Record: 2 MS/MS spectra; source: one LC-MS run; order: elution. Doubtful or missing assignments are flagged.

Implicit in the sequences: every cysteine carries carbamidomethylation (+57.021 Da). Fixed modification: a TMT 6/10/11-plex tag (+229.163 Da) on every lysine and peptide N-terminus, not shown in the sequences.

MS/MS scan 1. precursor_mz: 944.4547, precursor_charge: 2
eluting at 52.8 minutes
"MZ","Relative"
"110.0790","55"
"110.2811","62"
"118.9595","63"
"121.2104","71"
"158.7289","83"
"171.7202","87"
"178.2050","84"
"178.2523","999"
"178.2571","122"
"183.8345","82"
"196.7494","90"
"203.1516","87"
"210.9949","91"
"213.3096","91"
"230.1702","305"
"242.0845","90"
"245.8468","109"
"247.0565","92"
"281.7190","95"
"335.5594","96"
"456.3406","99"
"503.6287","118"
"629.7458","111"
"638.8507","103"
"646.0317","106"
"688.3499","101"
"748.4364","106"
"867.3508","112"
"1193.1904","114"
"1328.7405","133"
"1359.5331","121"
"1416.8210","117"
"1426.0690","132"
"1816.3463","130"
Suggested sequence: no peptide assigned

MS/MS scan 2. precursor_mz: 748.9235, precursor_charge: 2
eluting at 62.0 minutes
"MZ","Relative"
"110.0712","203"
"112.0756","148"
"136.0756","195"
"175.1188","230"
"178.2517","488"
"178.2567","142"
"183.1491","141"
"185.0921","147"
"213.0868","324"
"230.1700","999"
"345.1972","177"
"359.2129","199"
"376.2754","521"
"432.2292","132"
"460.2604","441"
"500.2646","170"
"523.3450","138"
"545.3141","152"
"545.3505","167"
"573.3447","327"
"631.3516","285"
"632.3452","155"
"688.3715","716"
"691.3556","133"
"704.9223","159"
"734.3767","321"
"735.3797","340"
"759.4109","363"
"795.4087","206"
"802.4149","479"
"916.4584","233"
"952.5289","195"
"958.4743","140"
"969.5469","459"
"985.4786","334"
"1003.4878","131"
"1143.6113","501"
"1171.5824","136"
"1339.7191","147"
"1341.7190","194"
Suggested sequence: DSLSVNEFK, 0.90
Modified residues: only the fixed ones | Calculated monoisotopic mass: 1495.8288 Da | Mass error: +2.4 ppm | Share of listed intensity explained: 22% | Cleavages seen: 6 of 8 | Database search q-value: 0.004
Ions assigned: whole tag (230.17); y1 (376.28); y6 (952.53); b1 (345.20); b4 (632.35); b3 (545.31); y2 (523.35); b2 (432.23)

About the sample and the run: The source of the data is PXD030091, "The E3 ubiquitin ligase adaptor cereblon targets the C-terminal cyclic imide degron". The study covers Homo sapiens and Bos taurus. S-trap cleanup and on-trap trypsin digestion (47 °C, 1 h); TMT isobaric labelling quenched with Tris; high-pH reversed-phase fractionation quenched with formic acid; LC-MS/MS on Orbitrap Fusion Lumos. Conditions of this sample: strain: HEK293T; material: cultured cells; extract: tryptic peptides, high-pH reversed-phase fraction; fraction: 8. The protease used was trypsin. Recorded with HCD fragmentation (instrument: Orbitrap Fusion Lumos).